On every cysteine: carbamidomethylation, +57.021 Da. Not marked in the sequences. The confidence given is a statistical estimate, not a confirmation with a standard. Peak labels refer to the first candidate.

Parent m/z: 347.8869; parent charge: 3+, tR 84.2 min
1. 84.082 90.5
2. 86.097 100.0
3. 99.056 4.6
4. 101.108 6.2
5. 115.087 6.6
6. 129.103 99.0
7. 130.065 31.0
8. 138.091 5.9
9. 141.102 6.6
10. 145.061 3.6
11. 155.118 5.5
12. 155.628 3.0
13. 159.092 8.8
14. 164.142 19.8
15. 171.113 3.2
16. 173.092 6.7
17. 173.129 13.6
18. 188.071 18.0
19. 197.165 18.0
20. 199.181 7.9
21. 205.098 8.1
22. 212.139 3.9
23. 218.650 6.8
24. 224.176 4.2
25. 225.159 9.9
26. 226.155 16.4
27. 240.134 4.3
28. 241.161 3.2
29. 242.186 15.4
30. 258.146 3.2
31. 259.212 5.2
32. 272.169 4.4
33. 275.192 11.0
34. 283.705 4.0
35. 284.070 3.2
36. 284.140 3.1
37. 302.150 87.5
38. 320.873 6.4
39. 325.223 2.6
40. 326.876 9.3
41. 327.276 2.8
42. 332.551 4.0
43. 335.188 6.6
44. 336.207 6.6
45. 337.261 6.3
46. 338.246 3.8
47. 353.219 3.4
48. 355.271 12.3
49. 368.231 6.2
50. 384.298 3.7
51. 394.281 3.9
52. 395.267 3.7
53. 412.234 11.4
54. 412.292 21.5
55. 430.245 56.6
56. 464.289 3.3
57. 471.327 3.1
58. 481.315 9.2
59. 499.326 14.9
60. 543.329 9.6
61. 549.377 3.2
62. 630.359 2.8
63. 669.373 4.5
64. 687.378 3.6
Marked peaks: 205.098 (y1), 302.150 (y2), 430.245 (y3), 543.329 (y4), 272.169 (y4++), 630.359 (y5), 687.378 (y6), 242.186 (b2), 355.271 (b3), 412.292 (b4), 499.326 (b5), 284.140 (y2-H2O), 412.234 (y3-H2O), 669.373 (y6-H2O), 335.188 (y6-H2O++), 224.176 (b2-H2O), 225.159 (b2-NH3), 337.261 (b3-H2O), 338.246 (b3-NH3), 394.281 (b4-H2O), 395.267 (b4-NH3), 481.315 (b5-H2O), 241.161 (b5-H2O++), 101.108 (a1), 327.276 (a3), 384.298 (a4), 471.327 (a5), 145.061 (internal GS), 171.113 (internal IG), 226.155 (internal KP), 240.134 (internal IGS-H2O), 258.146 (internal IGS), 84.082 (imm(K-NH3)), 86.097 (imm(L/I)), 159.092 (imm(W))
Possible identities:
1. KLIGSIKPW | very strong
Modifications: none; Calculated mass: 1040.6383 Da; Error: +0.6 ppm; Intensity explained: 63%; Bond coverage: 7 of 8; Protein match: 5'-3' exoribonuclease 1 (XRN1, P22147); Position in protein: 389-397; Taxon: Saccharomyces cerevisiae; Residues the ladder does not order: K1-L2

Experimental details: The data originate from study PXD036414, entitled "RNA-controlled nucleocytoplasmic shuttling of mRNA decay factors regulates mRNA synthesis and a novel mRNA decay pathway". The sample was prepared from Saccharomyces cerevisiae. The sample: treatment: anti-FLAG pull-down (bait Xrn1-FLAG); extract: SDS-PAGE in-gel tryptic digest. Digestion enzyme: trypsin. Instrument: Q Exactive; fragmentation: HCD.